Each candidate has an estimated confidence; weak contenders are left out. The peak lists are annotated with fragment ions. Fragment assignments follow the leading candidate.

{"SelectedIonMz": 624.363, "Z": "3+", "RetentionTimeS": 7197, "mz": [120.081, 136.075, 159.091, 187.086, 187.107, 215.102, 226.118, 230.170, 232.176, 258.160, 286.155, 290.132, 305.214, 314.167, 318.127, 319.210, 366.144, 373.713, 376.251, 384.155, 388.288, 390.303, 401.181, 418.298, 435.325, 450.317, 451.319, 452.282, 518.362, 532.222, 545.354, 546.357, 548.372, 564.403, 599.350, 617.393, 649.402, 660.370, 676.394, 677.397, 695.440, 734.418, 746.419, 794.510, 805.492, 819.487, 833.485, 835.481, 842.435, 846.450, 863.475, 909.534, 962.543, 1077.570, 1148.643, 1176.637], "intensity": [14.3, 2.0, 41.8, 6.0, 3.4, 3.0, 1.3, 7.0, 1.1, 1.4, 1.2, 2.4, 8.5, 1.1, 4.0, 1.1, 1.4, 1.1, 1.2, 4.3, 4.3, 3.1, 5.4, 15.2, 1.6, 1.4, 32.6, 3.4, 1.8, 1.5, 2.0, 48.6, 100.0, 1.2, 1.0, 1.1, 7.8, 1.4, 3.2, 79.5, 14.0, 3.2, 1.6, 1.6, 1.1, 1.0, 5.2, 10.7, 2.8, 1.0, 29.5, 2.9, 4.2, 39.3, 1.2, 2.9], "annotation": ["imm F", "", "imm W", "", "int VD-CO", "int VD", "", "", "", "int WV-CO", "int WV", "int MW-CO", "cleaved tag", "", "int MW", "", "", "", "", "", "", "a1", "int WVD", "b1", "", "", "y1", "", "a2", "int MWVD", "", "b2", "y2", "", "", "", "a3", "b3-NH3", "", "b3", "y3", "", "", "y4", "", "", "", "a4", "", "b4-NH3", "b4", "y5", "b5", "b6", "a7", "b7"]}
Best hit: [+304.2071]-LQMWVDVFPK[+304.2071] - 99%
Theoretical neutral mass: 1870.0672 Da | Share of listed intensity explained: 89% | Backbone bonds with an ion: 9 of 9 | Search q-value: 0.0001

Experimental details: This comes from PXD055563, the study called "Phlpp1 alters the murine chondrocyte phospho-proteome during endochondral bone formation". Taxonomy: Mus musculus. The peptides result from digestion with trypsin. Data were collected on Orbitrap Fusion Lumos.